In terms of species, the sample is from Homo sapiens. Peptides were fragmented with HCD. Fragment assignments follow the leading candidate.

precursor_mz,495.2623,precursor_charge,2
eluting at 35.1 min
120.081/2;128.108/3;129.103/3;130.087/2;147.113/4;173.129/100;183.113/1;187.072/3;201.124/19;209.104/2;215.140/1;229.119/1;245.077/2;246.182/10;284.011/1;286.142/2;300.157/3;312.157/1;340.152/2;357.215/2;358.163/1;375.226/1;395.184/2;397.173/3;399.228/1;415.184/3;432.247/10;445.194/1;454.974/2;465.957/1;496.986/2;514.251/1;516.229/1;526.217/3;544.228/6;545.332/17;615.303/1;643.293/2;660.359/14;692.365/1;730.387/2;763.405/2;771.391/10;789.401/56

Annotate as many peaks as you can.
147.113: y1 +K, 246.182: y2 +V, 375.226: y3 +E, 432.247: y4 +G, 545.332: y5 +L, 660.359: y6 +D, 789.401: y7 +E, 201.124: b2 +SI, 445.194: b4 +ED, 615.303: b6 +LG, 129.103: y1-H2O, 130.087: y1-NH3, 357.215: y3-H2O, 771.391: y7-H2O, 183.113: b2-H2O, 312.157: b3-H2O, 173.129: a2, 187.072: internal GE, 229.119: internal DL, 245.077: internal ED, 286.142: internal DLG, 300.157: internal LGE, 340.152: internal IED-H2O, 358.163: internal IED, 399.228: internal LGEV, 415.184: internal EDLG

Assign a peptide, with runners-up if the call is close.
SIEDLGEVK
Posterior probability: 0.99

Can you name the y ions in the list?
y1, y2, y3, y4, y5, y6 and y7.

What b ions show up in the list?
b2, b4 and b6.

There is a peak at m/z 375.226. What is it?
At m/z 375.226: y3, corresponding to the last 3 residues (EVK), charge 1+.